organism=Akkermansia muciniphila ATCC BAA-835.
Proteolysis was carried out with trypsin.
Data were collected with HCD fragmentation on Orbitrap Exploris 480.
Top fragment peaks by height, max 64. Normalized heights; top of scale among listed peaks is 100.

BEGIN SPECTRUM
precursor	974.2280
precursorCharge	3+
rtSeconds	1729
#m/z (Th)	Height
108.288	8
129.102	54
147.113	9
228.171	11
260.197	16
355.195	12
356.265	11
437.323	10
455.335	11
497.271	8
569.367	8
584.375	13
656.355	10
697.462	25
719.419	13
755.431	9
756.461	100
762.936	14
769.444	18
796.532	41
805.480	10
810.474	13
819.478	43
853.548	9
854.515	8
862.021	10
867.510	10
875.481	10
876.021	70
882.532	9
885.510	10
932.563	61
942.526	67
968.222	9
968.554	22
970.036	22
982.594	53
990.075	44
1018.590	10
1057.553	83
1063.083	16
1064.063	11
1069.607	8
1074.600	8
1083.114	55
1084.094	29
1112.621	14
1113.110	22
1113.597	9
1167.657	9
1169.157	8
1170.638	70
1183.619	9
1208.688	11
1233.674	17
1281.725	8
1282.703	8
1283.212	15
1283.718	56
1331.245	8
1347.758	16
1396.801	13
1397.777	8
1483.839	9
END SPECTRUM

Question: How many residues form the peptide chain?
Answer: 28 residues in total.

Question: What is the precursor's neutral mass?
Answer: Taking the proton mass 1.00728 off the m/z and then multiplying by 3 gives 2919.662 Da.

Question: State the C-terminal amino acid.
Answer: K = lysine.

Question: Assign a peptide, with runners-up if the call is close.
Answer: KVKVEIVGEPEKTSLLLDGEPAGTAVLK
Certainty: 0.99

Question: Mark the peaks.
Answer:
  756.461 y(8)
  1057.553 y(11)
  1170.638 y(12)
  876.021 b(16)^2+
  942.526 y(10)
  932.563 b(17)^2+
  1283.718 y(13)
  1083.114 b(20)^2+
  129.102 y(1)-H2O
  982.594 b(9)
  990.075 b(18)^2+
  819.478 b(15)^2+
  796.532 b(7)
  697.462 b(6)
  968.554 prec-NH3^3+
  970.036 y(19)^2+
  1233.674 y(24)^2+
  1063.083 y(21)^2+
  260.197 y(2)
  1283.212 y(25)^2+
  762.936 b(14)^2+
  584.375 b(5)
  810.474 b(15)-H2O^2+
  719.419 b(13)^2+
  1396.801 y(14)
  355.195 internal-PEK
  455.335 b(4)
  228.171 b(2)
  1208.688 b(11)
  356.265 b(3)
  885.510 y(9)
  1018.590 b(19)^2+
  437.323 b(4)-H2O
  147.113 y(1)
  853.548 b(8)
  968.222 prec-H2O^3+
  1483.839 y(15)
  497.271 internal-PAGTAV
  1074.600 b(20)-NH3^2+
  1169.157 y(23)^2+
  1331.245 b(26)^2+

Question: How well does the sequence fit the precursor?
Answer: Theory gives m/z 974.2250; the error is then +3.1 ppm.

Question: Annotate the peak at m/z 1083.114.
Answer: The peak at m/z 1083.114 is b(20)^2+: the first 20 residues (KVKVEIVGEPEKTSLLLDGE), charge 2+.

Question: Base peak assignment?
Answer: The peak at m/z 756.461 comes from y(8), that is, the last 8 residues (PAGTAVLK), charge 1+.